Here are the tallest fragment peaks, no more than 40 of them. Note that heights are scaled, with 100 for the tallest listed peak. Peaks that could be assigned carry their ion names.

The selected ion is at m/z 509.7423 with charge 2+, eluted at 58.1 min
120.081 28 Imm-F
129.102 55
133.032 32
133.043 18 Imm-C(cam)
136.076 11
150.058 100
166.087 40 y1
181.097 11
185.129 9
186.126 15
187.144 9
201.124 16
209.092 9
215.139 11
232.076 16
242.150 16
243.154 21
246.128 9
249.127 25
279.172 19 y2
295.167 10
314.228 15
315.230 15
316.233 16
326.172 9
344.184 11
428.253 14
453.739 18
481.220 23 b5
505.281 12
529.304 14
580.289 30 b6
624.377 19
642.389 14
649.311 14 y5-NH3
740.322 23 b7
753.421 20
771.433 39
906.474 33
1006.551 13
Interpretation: GHTGQVC(cam)LF (prob. 99%)
Mods: carbamidomethylation on C7 | Calculated monoisotopic mass: 1017.4702 Da | Precursor mass error: -0.2 ppm | Share of listed intensity explained: 23% | Bonds covered: 4 of 8 | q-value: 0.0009 | Source protein: Arf-GAP with coiled-coil, ANK repeat and PH domain-containing protein 2 (ACAP2, Q15057) | Protein positions: 685-693 | Precursor neutral mass: 1017.470 Da | Order not fixed by the main ion series: G1-Q5

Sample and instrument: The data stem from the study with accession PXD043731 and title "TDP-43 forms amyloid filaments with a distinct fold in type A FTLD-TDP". This one is from Homo sapiens. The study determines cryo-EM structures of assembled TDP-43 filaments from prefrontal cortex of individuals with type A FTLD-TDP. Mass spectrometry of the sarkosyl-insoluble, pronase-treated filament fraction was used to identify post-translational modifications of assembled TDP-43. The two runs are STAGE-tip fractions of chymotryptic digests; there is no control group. Peptides were generated by digestion with chymotrypsin. Acquisition details: instrument Orbitrap Eclipse, fragmentation HCD.